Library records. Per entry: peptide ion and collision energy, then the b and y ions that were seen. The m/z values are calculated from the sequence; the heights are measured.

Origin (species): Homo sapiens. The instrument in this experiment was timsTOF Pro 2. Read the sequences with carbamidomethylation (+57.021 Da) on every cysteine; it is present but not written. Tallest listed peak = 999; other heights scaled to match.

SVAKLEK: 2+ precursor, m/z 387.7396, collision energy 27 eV
1) 258.14 (365) <b3>
2) 276.16 (199) <y2>
3) 386.24 (166) <b4>
4) 389.24 (999) <y3>
5) 499.32 (158) <b5>
6) 517.33 (269) <y4>
7) 588.37 (924) <y5>
8) 628.37 (94) <b6>
9) 687.44 (102) <y6>

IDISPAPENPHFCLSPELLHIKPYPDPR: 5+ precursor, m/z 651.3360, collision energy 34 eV
1) 229.12 (65) <b2>
2) 272.17 (999) <y2>
3) 429.23 (83) <b4>
4) 484.25 (59) <y4>
5) 526.29 (313) <b5>
6) 618.35 (165) <y10 2+>
7) 739.84 (355) <b13 2+>
8) 744.37 (325) <y6>
9) 796.38 (142) <b14 2+>
10) 823.42 (378) <b8>
11) 872.46 (236) <y7>
12) 1041.55 (260) <y17 2+>
13) 1303.68 (284) <b23 2+>

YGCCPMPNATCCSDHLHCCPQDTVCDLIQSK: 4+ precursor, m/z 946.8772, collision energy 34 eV
1) 362.20 (132) <y3>
2) 381.12 (494) <b3>
3) 432.22 (582) <y7 2+>
4) 475.29 (768) <y4>
5) 532.28 (439) <y9 2+>
6) 541.15 (110) <b4>
7) 638.21 (110) <b5>
8) 702.35 (571) <y12 2+>
9) 703.40 (285) <y6>
10) 769.25 (702) <b6>
11) 862.38 (121) <y14 2+>
12) 863.43 (801) <y7>
13) 962.50 (439) <y8>
14) 1031.38 (318) <b17 2+>
15) 1051.38 (230) <b9>
16) 1055.98 (439) <y17 2+>
17) 1063.55 (439) <y9>
18) 1111.39 (999) <b18 2+>
19) 1152.43 (263) <b10>
20) 1178.57 (494) <y10>
21) 1191.41 (110) <b19 2+>
22) 1306.63 (637) <y11>
23) 1403.68 (340) <y12>

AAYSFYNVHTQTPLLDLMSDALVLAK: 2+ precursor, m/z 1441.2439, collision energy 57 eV
1) 540.25 (666) <b5>
2) 614.42 (842) <y6>
3) 1060.61 (999) <y10>
4) 1154.53 (685) <b10>
5) 1282.59 (196) <b11>
6) 1383.63 (274) <b12>
7) 1498.85 (431) <y14>

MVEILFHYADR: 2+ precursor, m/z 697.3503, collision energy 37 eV
1) 231.12 (434) <b2>
2) 360.16 (764) <b3>
3) 361.18 (174) <y3>
4) 473.24 (608) <b4>
5) 524.25 (417) <y4>
6) 586.33 (739) <b5>
7) 661.31 (382) <y5>
8) 808.37 (808) <y6>
9) 870.45 (374) <b7>
10) 921.46 (999) <y7>
11) 1034.54 (487) <y8>
12) 1104.55 (321) <b9>
13) 1163.58 (226) <y9>
14) 1262.65 (87) <y10>

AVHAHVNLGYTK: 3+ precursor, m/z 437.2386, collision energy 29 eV
1) 308.17 (723) <b3>
2) 365.19 (965) <b7 2+>
3) 379.21 (207) <b4>
4) 411.22 (913) <y3>
5) 450.25 (999) <b9 2+>
6) 466.25 (827) <y8 2+>
7) 468.25 (517) <y4>
8) 516.27 (586) <b5>
9) 570.30 (672) <y10 2+>
10) 581.33 (172) <y5>
11) 615.34 (741) <b6>
12) 695.37 (551) <y6>
13) 794.44 (465) <y7>

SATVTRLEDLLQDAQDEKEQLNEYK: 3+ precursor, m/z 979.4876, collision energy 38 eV
1) 526.27 (901) <y8 2+>
2) 553.26 (196) <y4>
3) 600.34 (842) <b11 2+>
4) 666.35 (196) <y5>
5) 712.34 (470) <y11 2+>
6) 747.86 (862) <y12 2+>
7) 858.47 (431) <b8>
8) 943.46 (450) <b17 2+>
9) 1051.54 (529) <y8>
10) 1086.58 (431) <b10>
11) 1314.14 (568) <b23 2+>
12) 1423.67 (392) <y11>
13) 1609.73 (999) <y13>

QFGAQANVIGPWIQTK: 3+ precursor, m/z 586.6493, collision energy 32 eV
1) 376.22 (999) <y3>
2) 404.19 (176) <b4>
3) 415.23 (397) <y7 2+>
4) 489.30 (235) <y4>
5) 603.29 (691) <b6>
6) 675.38 (176) <y5>
7) 713.40 (353) <y13 2+>
8) 717.33 (500) <b7>
9) 772.44 (646) <y6>
10) 829.46 (162) <y7>
11) 942.54 (529) <y8>

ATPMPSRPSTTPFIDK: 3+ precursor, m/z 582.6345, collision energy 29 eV
1) 262.14 (72) <y2>
2) 310.18 (167) <y5 2+>
3) 375.22 (183) <y3>
4) 401.19 (79) <b4>
5) 503.27 (425) <y9 2+>
6) 522.29 (192) <y4>
7) 619.34 (400) <y5>
8) 624.83 (129) <y11 2+>
9) 673.36 (999) <y12 2+>
10) 720.39 (107) <y6>
11) 738.88 (325) <y13 2+>
12) 787.41 (151) <y14 2+>
13) 1005.53 (32) <y9>
14) 1248.66 (88) <y11>
15) 1345.71 (79) <y12>

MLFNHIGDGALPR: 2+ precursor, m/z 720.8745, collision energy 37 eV
1) 245.13 (259) <b2>
2) 272.17 (999) <y2>
3) 385.26 (564) <y3>
4) 392.20 (694) <b3>
5) 506.24 (306) <b4>
6) 513.31 (928) <y5>
7) 628.34 (987) <y6>
8) 643.30 (153) <b5>
9) 685.36 (905) <y7>
10) 756.39 (552) <b6>
11) 798.45 (952) <y8>
12) 813.41 (681) <b7>
13) 928.43 (259) <b8>
14) 935.51 (270) <y9>
15) 1049.55 (729) <y10>
16) 1169.58 (928) <b11>
17) 1196.62 (165) <y11>